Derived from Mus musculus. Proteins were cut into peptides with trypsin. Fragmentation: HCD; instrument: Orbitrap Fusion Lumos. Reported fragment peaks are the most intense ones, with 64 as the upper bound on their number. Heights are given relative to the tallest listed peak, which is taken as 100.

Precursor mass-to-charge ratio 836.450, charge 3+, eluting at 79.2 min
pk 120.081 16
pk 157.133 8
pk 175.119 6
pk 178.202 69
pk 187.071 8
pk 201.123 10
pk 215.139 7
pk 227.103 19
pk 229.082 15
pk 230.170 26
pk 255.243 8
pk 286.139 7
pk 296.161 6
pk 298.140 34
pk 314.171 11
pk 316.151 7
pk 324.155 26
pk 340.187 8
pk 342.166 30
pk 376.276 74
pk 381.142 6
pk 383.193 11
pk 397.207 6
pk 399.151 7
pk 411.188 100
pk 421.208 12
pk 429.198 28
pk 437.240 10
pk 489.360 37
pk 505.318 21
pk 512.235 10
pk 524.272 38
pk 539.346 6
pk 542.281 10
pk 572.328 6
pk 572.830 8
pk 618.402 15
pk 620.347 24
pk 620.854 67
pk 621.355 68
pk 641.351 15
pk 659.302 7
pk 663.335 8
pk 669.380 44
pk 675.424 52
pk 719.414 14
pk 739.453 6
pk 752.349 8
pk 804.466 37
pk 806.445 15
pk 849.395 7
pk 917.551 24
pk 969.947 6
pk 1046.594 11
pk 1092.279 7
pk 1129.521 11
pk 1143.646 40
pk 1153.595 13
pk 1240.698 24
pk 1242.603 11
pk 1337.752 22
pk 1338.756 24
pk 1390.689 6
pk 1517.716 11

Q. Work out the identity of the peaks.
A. [(376.28, "y(1) +K[+229.1629]"), (489.36, "y(2) +I"), (618.40, "y(3) +E"), (675.42, "y(4) +G"), (804.47, "y(5) +E"), (917.55, "y(6) +I"), (1046.59, "y(7) +E"), (1143.65, "y(8) +P"), (572.33, "y(8)^2+"), (1240.70, "y(9) +P"), (620.85, "y(9)^2+"), (1337.75, "y(10) +P"), (669.38, "y(10)^2+"), (229.08, "b(2) +[+42.0106]-AD"), (342.17, "b(3) +L"), (429.20, "b(4) +S"), (542.28, "b(5) +L"), (641.35, "b(6) +V"), (324.16, "b(3)-H2O"), (411.19, "b(4)-H2O"), (524.27, "b(5)-H2O"), (314.17, "a(3)"), (187.07, "internal DA"), (201.12, "internal LS"), (215.14, "internal LT"), (227.10, "internal EP"), (286.14, "internal VDA"), (298.14, "internal DLS-H2O"), (316.15, "internal DLS"), (340.19, "internal PEI"), (421.21, "internal EPPP"), (437.24, "internal PPEI"), (663.34, "internal PPPEIE"), (230.17, "intact tag"), (572.83, "y(8)^2+ isotope"), (621.36, "y(9)^2+ isotope"), (1338.76, "y(10) isotope")]

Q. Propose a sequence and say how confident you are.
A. [+42.0106]-ADLSLVDALTEPPPEIEGEIK[+229.1629] - 0.99

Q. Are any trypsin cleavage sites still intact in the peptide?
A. None.

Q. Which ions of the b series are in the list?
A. b2, b3, b4, b5 and b6.

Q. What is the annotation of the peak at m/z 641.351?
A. The signal at m/z 641.351 is annotated b(6): the first 6 residues (ADLSLV), charge 1+.

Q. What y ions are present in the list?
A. y1, y2, y3, y4, y5, y6, y7, y8, y9 and y10.